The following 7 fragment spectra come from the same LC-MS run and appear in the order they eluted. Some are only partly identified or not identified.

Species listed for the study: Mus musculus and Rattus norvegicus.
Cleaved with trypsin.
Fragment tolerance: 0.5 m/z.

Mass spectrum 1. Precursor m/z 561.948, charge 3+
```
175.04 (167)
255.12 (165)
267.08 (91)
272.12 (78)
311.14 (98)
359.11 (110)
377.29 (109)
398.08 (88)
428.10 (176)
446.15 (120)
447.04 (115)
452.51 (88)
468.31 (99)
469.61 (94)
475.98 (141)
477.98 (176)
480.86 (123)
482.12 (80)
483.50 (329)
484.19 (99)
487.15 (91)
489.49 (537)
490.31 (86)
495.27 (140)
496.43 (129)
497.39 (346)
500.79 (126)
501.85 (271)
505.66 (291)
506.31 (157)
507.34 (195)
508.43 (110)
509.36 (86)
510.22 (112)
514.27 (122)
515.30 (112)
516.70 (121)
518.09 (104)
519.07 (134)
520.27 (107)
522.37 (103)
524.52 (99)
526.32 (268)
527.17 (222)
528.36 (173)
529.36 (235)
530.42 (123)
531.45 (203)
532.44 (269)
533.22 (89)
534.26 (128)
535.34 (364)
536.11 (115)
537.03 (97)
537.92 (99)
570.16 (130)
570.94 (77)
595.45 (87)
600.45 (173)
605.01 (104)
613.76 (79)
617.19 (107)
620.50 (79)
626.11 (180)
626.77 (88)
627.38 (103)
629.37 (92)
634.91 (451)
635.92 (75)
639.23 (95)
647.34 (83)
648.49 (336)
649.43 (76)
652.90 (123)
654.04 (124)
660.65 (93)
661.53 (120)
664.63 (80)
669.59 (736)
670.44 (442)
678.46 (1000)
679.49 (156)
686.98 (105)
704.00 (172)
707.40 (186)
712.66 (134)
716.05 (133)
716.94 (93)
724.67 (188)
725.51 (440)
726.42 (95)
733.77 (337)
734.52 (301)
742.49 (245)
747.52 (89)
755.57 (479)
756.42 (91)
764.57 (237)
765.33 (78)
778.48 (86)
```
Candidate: [Formyl]-TAQSEETRVWHRR [about even] / T[Formyl]AQSEETRVWHRR [less likely]
Fragment ions, taking the likeliest candidate:
175.04 → y1
468.31 → y3
634.91 → y9 2+
678.46 → y10 2+
742.49 → y11 2+
755.57 → b12 2+

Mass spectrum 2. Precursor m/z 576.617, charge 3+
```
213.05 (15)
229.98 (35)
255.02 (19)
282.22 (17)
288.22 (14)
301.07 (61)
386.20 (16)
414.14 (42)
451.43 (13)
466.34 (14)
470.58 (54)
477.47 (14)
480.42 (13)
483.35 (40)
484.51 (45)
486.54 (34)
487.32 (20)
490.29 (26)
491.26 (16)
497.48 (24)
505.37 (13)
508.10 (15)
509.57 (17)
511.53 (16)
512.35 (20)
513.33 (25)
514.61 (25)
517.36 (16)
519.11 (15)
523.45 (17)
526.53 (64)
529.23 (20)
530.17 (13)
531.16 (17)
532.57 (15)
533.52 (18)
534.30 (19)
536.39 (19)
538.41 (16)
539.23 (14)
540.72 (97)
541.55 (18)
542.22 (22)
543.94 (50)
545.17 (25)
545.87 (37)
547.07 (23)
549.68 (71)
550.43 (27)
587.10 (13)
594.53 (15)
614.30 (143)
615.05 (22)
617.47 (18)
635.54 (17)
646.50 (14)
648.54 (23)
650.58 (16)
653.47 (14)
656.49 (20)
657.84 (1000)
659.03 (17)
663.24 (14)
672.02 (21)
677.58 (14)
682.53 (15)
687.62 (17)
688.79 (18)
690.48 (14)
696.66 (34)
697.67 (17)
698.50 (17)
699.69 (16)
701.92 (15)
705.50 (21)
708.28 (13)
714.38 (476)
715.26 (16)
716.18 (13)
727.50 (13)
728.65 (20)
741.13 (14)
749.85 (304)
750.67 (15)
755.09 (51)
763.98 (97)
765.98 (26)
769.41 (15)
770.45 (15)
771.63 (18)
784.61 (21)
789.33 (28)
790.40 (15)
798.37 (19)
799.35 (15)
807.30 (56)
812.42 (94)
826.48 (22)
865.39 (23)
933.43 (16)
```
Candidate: NS[Formyl]AISFDNSGIQYRK [more likely than not] / [Formyl]-NSAISFDNSGIQYRK [less likely]
Fragment ions, taking the likeliest candidate:
229.98 → b2
301.07 → b3
414.14 → b4
540.72 → y9 2+
614.30 → y10 2+
657.84 → y11 2+
714.38 → y12 2+
749.85 → y13 2+
807.30 → y14 2+

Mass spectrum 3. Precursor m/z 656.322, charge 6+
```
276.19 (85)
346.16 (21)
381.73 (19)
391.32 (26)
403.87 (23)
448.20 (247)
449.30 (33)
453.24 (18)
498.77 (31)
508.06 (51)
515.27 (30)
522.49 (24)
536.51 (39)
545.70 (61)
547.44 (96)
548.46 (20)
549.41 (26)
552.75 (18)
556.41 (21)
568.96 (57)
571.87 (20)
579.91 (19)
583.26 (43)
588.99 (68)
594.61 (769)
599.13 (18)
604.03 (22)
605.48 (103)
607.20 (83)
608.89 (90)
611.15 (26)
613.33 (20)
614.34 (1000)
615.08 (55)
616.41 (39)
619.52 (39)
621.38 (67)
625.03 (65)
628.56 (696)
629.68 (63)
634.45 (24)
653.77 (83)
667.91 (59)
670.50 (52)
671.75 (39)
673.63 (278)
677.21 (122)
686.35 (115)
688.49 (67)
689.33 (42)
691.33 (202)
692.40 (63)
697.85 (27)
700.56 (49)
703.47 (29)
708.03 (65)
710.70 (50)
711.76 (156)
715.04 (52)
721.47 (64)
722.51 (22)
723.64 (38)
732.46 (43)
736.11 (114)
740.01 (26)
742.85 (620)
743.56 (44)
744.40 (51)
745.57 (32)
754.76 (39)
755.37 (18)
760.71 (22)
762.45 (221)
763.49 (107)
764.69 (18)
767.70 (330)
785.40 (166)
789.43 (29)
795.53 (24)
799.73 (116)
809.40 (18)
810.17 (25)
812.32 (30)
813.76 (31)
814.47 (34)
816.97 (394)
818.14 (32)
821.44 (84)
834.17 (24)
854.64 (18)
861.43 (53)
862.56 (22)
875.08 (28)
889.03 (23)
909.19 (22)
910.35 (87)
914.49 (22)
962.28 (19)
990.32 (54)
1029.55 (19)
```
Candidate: SKSEINRVDAHGNILLAPM[Carbamidomethyl]DVHNEMNEVAGSVGDTR [less likely] / SKSEINRVDAHGNILLAPMDVH[Carbamidomethyl]NEMNEVAGSVGDTR [less likely] / SKSEINRVDAHGNILLAPMD[Carbamidomethyl]VHNEMNEVAGSVGDTR [less likely] / SKSEINRVDAHGNILLAPMDVHNEM[Carbamidomethyl]NEVAGSVGDTR [less likely]
Fragment ions, taking the likeliest candidate:
276.19 → y2
448.20 → y4
449.30 → y4 iso1
547.44 → y5
548.46 → y5 iso1
673.63 → y18 3+
691.33 → y7
692.40 → y7 iso1
744.40 → y8-H2O
745.57 → y8-H2O iso1
762.45 → y8
763.49 → y8 iso1
861.43 → y9
862.56 → y9 iso1
910.35 → b17 2+
914.49 → b8
1029.55 → b9

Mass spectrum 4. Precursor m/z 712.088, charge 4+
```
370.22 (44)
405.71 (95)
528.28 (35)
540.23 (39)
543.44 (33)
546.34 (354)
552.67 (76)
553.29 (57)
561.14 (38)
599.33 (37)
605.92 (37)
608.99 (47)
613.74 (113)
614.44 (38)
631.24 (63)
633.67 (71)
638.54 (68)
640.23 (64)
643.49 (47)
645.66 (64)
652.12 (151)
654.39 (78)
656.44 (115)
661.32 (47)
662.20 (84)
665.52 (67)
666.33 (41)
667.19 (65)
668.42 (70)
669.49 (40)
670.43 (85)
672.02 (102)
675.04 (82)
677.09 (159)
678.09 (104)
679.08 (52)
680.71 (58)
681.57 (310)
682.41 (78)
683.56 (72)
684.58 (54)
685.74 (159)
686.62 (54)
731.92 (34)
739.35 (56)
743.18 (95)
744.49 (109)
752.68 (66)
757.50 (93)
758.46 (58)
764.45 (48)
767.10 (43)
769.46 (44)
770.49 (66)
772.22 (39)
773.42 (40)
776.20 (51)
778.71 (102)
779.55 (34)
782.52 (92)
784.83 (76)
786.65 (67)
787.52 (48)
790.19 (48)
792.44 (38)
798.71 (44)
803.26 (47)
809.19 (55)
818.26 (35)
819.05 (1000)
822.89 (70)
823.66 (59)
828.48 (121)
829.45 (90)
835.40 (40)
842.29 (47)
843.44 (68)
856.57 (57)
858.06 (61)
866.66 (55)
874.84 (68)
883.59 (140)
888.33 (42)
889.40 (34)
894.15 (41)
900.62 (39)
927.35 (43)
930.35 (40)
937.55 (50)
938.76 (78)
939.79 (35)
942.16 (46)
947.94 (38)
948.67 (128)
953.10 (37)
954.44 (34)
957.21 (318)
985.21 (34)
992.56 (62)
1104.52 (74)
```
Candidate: IC[Carbamidomethyl]DPGLTAFEPEALGNLVEGMDFH[Carbamidomethyl]R [about even] / IC[Carbamidomethyl]DPGLTAFEPEALGNLVEGMD[Carbamidomethyl]FHR [less likely] / IC[Carbamidomethyl]DPGLTAFEPEALGNLVEGM[Carbamidomethyl]DFHR [less likely]
Fragment ions, taking the likeliest candidate:
656.44 → b6
744.49 → y5-H2O
757.50 → b7
828.48 → b8
948.67 → y7
1104.52 → b10

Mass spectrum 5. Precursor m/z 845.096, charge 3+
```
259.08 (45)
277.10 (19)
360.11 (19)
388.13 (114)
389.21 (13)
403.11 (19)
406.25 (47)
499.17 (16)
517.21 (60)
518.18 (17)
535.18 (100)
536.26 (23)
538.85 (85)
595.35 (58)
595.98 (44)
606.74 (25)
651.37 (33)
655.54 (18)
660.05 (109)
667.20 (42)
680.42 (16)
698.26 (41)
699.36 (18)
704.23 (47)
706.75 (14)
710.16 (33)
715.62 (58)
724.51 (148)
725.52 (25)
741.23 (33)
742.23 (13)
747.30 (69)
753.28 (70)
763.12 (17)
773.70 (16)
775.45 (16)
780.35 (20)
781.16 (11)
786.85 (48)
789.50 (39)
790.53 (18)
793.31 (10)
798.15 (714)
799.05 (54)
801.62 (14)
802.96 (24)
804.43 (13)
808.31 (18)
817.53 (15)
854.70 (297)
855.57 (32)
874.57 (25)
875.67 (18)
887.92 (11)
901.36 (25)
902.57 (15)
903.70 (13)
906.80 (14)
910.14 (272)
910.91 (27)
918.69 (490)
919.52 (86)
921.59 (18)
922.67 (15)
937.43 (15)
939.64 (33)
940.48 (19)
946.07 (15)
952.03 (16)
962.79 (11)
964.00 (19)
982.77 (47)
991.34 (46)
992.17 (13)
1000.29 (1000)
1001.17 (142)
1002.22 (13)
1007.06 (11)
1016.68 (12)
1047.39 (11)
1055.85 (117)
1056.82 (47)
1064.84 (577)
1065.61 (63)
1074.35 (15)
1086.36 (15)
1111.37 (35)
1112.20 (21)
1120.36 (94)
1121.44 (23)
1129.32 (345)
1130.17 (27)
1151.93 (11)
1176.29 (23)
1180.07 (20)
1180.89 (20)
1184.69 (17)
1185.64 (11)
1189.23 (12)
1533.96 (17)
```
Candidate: [Formyl]-FTEEYQLFEELGKGAFSVVRR [more likely than not] / FT[Formyl]EEYQLFEELGKGAFSVVRR [less likely]
Fragment ions, taking the likeliest candidate:
259.08 → b2-H2O
388.13 → b3-H2O
389.21 → b3-H2O iso1
406.25 → b3
517.21 → b4-H2O
518.18 → b4-H2O iso1
535.18 → b4
536.26 → b4 iso1
538.85 → y10 2+
595.35 → y11 2+
660.05 → y12 2+
667.20 → y17 3+
698.26 → b5
699.36 → b5 iso1
710.16 → y18 3+
724.51 → y13 2+
753.28 → y19 3+
798.15 → y14 2+
854.70 → y15 2+
874.57 → y8-NH3
918.69 → y16 2+
1000.29 → y17 2+
1055.85 → y18-H2O 2+
1064.84 → y18 2+
1120.36 → y19-H2O 2+
1129.32 → y19 2+

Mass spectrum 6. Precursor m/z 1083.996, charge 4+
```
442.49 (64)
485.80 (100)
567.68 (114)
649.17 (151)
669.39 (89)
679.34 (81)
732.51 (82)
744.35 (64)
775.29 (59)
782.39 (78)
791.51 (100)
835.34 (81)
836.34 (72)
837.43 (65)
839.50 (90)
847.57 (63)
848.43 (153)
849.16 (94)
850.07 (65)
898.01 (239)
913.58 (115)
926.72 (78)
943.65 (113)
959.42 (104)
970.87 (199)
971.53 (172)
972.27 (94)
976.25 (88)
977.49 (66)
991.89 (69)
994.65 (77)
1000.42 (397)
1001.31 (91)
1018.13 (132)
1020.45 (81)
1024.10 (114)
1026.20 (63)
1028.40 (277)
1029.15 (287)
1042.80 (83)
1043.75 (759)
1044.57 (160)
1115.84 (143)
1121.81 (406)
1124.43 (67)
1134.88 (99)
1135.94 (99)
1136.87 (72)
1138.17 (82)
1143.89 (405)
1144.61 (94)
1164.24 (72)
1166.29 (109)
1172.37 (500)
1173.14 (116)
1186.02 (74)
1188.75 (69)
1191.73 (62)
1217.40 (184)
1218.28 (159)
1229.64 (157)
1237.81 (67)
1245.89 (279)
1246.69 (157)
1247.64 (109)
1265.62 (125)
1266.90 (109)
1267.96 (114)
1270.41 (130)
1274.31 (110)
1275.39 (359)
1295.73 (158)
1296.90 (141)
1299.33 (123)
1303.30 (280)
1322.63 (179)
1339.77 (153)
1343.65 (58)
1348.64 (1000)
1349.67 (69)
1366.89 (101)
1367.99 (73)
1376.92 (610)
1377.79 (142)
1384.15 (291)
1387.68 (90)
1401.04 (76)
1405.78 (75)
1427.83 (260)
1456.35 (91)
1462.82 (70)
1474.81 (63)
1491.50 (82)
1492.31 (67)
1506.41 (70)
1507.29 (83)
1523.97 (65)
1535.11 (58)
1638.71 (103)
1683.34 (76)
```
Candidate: unassigned

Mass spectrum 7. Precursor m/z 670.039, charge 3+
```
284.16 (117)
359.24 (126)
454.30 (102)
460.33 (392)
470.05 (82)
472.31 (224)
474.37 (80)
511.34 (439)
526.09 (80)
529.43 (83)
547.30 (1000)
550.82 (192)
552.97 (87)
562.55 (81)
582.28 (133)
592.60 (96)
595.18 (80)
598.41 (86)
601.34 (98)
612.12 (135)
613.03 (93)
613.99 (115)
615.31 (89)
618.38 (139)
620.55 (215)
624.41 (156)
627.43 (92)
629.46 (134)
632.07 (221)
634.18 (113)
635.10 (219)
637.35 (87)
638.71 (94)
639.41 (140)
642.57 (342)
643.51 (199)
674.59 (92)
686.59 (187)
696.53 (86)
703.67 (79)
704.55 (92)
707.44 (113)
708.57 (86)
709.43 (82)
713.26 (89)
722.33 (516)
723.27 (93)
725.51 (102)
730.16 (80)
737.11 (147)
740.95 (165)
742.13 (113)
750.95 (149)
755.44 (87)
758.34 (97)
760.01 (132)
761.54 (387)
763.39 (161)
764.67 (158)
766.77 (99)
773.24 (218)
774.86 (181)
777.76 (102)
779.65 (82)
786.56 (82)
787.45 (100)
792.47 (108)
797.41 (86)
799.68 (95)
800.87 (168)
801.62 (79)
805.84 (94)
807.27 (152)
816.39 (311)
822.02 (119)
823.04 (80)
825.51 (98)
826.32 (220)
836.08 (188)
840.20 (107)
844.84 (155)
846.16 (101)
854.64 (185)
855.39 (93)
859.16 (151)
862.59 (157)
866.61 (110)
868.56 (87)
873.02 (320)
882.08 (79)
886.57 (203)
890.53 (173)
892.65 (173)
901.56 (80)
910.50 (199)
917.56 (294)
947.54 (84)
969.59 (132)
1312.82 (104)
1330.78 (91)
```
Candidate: TSLGITTVLTMT[Formyl]TLSTIAR [more likely than not] / TSLGITTVLT[Formyl]MTTLSTIAR [less likely]
Fragment ions, taking the likeliest candidate:
284.16 → b3-H2O
359.24 → y3 or b4
454.30 → b5-H2O
460.33 → y4
472.31 → b5
511.34 → y9 2+
547.30 → y5
618.38 → y11 2+
624.41 → b12 2+
722.33 → b14-H2O 2+
755.44 → b8-H2O
761.54 → y7
774.86 → b15 2+
816.39 → b16-H2O 2+ or y15-H2O 2+
825.51 → y15 2+ or b16 2+
868.56 → b9-H2O
873.02 → b17-H2O 2+
882.08 → b17 2+
886.57 → b9
890.53 → y8
901.56 → y17-H2O 2+
910.50 → y17 2+
917.56 → b18 2+
969.59 → b10-H2O